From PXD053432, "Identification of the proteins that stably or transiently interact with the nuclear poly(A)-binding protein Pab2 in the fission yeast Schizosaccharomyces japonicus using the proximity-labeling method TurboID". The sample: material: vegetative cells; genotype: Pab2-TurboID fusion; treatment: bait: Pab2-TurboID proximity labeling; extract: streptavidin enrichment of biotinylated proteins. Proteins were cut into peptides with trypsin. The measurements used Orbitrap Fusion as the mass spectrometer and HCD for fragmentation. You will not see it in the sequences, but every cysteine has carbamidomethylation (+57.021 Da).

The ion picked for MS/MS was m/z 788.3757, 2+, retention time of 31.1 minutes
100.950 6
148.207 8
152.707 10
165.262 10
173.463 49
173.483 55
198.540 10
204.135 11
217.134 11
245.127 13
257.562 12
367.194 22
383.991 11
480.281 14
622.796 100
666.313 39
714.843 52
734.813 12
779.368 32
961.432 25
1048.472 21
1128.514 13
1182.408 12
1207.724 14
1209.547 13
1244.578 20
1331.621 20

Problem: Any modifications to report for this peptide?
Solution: Negative.

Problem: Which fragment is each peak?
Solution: 204.135 is y2, 367.194 is y3, 480.281 is y4, 961.432 is y8, 1048.472 is y9, 1244.578 is y11, 622.796 is y11(2+), 1331.621 is y12, 666.313 is y12(2+), 714.843 is y13(2+), 245.127 is b2, 1209.547 is b11, 217.134 is a2, 779.368 is parent-H2O(2+)

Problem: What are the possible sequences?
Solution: FPSPVSHNDDLYGK, 99%